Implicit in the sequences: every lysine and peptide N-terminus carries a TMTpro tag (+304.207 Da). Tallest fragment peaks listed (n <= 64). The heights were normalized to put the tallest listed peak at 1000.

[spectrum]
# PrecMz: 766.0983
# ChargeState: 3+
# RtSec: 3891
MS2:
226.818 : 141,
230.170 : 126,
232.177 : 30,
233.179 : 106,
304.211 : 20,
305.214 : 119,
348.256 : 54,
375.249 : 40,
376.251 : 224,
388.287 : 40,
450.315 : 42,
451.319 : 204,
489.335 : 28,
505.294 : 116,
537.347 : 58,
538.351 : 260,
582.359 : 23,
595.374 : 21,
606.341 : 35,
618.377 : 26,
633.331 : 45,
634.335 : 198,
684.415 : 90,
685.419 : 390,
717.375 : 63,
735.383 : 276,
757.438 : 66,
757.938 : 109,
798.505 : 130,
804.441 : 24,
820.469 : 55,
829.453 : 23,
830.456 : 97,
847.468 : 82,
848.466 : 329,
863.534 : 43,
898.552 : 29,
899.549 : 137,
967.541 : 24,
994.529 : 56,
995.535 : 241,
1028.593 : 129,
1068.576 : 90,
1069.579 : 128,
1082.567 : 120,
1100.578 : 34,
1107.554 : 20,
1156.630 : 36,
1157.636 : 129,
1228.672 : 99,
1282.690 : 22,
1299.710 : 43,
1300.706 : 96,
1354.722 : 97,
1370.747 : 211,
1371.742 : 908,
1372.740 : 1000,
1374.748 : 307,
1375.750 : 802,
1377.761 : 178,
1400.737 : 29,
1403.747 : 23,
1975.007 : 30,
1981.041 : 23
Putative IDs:
* ALEGDTSEIGRPAIMK [strong, 90%]
Error: -1.0 ppm; Matched intensity: 9%; Backbone bonds with an ion: 7 of 15; From protein: Elongation factor Tu (tuf, Q6MJ00); Position in protein: 178-193; Organism: Bdellovibrio bacteriovorus
Peak identities: 451.319 is y1 +K, 582.359 is y2 +M, 863.534 is y5 +PAI, 595.374 is y8^2 +IGR, 376.251 is b1 +A, 489.335 is b2 +L, 618.377 is b3 +E, 1107.554 is b8, 717.375 is b11^2 +IGR, 348.256 is a1, 305.214 is whole tag
Likely interfering peptide: AEETIFSK, 2+, precursor 766.94. Ions: 505.294 is b2, 538.351 is y2, 634.335 is b3, 685.419 is y3, 735.383 is b4, 798.505 is y4, 848.466 is b5, 899.549 is y5, 995.535 is b6, 1028.593 is y6, 1082.567 is b7, 1157.636 is y7

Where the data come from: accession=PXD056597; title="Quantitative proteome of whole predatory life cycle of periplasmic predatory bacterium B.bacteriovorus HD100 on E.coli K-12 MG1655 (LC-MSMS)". The biological source of the sample is Bdellovibrio bacteriovorus HD100. Recorded for this sample: strain: HD100 and K-12 MG1655; material: cell pellet; genotype: wild type; medium: Ca/HEPES buffer. The digestion used trypsin. Instrument of acquisition: Orbitrap Fusion Lumos.